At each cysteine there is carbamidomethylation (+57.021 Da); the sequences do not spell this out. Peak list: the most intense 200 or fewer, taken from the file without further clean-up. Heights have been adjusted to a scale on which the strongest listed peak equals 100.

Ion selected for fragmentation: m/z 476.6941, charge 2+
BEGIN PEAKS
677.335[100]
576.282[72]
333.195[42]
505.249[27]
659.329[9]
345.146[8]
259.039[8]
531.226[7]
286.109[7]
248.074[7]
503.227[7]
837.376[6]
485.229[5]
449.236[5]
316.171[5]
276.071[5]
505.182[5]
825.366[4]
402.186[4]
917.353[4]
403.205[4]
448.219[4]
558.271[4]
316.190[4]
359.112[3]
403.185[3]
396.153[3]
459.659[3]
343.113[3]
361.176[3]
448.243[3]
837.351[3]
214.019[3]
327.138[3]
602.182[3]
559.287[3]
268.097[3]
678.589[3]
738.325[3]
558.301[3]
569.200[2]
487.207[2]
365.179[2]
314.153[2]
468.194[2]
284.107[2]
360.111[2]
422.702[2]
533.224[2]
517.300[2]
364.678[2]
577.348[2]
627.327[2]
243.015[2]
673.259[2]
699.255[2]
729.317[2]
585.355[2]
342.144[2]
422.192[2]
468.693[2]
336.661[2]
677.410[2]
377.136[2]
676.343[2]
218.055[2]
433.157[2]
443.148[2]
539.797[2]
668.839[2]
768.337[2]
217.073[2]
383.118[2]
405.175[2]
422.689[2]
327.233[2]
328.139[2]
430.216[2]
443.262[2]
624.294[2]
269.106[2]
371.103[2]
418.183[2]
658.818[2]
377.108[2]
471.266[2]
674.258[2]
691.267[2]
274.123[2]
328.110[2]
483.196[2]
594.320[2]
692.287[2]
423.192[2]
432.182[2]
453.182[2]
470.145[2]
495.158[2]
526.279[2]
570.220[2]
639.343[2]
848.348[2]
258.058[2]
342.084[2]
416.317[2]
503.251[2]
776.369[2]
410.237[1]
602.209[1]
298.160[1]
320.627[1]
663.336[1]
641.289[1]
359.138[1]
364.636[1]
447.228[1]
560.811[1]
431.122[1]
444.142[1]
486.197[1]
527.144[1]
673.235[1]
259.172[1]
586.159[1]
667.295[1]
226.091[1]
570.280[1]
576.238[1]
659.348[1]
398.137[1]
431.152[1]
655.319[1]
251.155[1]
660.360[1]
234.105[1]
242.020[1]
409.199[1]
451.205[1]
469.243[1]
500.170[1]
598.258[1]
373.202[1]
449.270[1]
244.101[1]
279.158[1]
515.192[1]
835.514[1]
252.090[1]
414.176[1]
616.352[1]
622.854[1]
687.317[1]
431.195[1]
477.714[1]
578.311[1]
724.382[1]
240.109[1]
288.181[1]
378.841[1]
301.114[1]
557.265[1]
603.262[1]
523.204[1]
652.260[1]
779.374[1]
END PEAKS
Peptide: DCTAGDWK (prob. 99%)
Modifications: only the fixed ones
Formula: C39H57N11O15S
Precursor mass error: -2.1 ppm
Matched intensity: 52%
Backbone bonds with an ion: 6 of 7
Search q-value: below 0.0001
Measured neutral mass: 951.374 Da
Fragment matches:
ion	m/z
a2	248.074
b2-H2O	258.058
b2	276.071
y2-NH3	316.171
y2	333.195
TAGD internal	345.146
b3-H2O	359.112
GDW internal	359.138
b3	377.108
y3-H2O	430.216
y3-NH3	431.195
y3	448.219
prec-NH3^2+	468.194
prec-NH3^2+ 13C	468.693
b5	505.182
y4	505.249
y5-H2O	558.271
y5	576.282
b6-H2O	602.182
y6-H2O	659.329
y6	677.335
y7	837.351

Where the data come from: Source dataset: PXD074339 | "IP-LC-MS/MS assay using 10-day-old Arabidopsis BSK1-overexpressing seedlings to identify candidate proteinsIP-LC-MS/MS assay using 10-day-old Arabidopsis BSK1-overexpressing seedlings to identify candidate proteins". Taxonomy: Arabidopsis thaliana. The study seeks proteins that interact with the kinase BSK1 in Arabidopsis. The sample: material: seedlings; time: 10 days; extract: anti-GFP immunoprecipitation. The proteins were cleaved with trypsin. Instrument used: timsTOF Pro. Fragmentation used: CID.